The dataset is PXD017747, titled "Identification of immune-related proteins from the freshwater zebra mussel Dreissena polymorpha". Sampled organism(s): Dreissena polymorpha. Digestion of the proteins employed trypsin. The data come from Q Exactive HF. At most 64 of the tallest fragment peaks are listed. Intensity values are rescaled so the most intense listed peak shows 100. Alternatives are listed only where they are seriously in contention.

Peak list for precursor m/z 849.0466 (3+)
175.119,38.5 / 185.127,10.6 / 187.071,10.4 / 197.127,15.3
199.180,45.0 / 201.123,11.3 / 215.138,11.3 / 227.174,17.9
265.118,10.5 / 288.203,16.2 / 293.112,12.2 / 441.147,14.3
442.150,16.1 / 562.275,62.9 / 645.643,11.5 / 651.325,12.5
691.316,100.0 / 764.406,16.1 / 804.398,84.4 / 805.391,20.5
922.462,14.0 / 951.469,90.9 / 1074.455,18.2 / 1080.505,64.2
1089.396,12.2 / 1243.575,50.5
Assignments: 175.12 = y1 +R, 288.20 = y2 +L, 562.28 = y4 +NC(cam), 691.32 = y5 +E, 804.40 = y6 +I, 951.47 = y7 +F, 1080.51 = y8 +E, 1243.58 = y9 +Y, 227.17 = b2 +LI, 1074.46 = b11, 199.18 = a2, 185.13 = int. IA, 187.07 = int. AD, 265.12 = int. YE-CO, 293.11 = int. YE
Possible identities: {"LIADEDAGSDSPMYEFIENC(cam)LR": 0.90}
PTMs: carbamidomethylation on C20; Elemental formula: C108H165N27O40S2; Calculated monoisotopic mass: 2544.1149 Da; Bonds covered: 10 of 21; Protein's organism: Dreissena polymorpha; Measured neutral mass: 2544.118 Da